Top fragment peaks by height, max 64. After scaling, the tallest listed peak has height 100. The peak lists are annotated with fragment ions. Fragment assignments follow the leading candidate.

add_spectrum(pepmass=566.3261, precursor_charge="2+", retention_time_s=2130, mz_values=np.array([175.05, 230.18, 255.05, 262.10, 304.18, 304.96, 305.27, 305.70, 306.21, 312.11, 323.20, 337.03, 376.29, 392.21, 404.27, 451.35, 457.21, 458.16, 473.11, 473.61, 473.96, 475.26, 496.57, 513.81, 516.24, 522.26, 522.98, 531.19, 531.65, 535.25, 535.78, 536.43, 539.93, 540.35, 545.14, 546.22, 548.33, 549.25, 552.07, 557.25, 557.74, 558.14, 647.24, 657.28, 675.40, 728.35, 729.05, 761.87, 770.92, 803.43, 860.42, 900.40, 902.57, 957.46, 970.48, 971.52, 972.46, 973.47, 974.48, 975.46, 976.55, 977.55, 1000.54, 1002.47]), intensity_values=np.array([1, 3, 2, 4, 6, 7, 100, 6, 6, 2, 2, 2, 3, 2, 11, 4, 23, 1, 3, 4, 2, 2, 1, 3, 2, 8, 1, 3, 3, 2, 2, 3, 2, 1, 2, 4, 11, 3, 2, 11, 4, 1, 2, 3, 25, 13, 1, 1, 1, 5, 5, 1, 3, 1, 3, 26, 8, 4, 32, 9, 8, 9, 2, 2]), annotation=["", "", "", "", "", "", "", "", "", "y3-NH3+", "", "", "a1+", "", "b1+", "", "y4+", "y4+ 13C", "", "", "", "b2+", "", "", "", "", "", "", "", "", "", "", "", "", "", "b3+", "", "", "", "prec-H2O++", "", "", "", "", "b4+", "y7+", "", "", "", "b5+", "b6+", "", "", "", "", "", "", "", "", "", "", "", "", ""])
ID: [TMTpro]-VAAEQGPR
Confidence: 0.95
Mass error: +0.7 ppm; Intensity explained: 25%; Cleavages seen: 6 of 7; Source protein: Amino acid permease (KY5_2594, A0A291Q7N7); Residues: 276-283; Taxon: Streptomyces formicae; Order not shown by the fragments: P7-R8

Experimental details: The material is from Streptomyces formicae. The sample: material: whole-cell biomass; medium: SFM agar; time: 5 days growth. The protease used was trypsin. The measurements used Orbitrap Eclipse as the mass spectrometer and CID for fragmentation. MS2 resolution: low (0.5 m/z tolerance).